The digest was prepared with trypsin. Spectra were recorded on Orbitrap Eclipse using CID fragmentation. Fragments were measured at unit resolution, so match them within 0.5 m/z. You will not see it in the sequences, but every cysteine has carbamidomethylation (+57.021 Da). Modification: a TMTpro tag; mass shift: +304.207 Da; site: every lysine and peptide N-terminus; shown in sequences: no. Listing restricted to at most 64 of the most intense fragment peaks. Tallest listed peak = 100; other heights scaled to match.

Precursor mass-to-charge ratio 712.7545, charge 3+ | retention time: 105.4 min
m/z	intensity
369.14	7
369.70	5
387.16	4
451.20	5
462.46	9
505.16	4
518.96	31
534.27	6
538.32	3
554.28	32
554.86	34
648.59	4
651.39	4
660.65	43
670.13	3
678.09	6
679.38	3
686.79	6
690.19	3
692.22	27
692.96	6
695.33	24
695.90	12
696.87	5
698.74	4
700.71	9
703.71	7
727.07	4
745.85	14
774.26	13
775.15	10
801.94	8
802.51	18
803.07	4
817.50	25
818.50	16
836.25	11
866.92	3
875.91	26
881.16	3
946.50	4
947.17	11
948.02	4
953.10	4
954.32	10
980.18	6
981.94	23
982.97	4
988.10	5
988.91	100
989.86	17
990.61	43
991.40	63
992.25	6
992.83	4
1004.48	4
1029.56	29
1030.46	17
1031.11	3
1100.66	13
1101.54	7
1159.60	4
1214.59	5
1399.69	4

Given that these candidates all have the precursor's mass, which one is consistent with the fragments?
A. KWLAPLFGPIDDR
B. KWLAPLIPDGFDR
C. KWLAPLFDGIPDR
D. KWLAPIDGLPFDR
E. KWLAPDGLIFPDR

Answer: E
Matched b and y ions: 10 for A, 9 for B, 12 for C, 12 for D and 16 for E.

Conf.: very high, 99%
Peak labels:
y_3	387.16
b_2 2+	462.46
b_3 2+	518.96
y_4	534.27
b_4 2+	554.86
b_6 2+	660.65
y_12 2+	700.71
b_8 2+	745.85
b_9 2+	801.94
y_7	817.50
y_7 iso1	818.50
b_10 2+	875.91
b_12 2+	981.94
y_9	1029.56
y_9 iso1	1030.46
y_10	1100.66
y_10 iso1	1101.54
y_12	1399.69